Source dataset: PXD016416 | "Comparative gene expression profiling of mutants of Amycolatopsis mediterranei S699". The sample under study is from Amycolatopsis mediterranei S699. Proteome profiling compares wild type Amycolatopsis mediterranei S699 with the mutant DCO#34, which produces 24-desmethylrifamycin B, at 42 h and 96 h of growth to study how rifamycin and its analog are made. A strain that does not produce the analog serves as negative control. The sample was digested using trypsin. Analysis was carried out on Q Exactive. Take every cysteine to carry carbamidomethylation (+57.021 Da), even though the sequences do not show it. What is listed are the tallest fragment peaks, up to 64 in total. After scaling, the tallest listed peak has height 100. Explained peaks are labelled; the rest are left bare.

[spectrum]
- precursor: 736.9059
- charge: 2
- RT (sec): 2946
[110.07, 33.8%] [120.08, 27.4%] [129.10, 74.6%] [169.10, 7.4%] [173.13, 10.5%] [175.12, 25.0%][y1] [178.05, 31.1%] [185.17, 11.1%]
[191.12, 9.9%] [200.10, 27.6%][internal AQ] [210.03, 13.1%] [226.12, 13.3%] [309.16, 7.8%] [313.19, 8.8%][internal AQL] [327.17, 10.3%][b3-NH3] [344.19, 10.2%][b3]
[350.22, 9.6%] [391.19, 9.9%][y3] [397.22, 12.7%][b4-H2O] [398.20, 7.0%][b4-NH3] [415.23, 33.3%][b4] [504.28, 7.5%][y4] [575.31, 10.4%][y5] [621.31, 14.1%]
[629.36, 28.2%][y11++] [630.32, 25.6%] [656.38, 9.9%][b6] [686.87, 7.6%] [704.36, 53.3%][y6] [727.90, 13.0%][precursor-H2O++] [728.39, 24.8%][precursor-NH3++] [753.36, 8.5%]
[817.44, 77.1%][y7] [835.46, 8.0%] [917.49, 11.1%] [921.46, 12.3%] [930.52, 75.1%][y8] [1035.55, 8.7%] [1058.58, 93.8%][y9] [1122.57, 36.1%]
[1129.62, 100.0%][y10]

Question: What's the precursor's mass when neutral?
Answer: By the relation M = (m/z − 1.00728) × 2, M is 1471.797 Da.

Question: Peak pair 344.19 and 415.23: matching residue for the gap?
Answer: Observed difference: 71.04. Matching residue: alanine (A). Residue mass: 71.04.

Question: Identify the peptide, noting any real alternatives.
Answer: TNKAQLIEALSER (99%)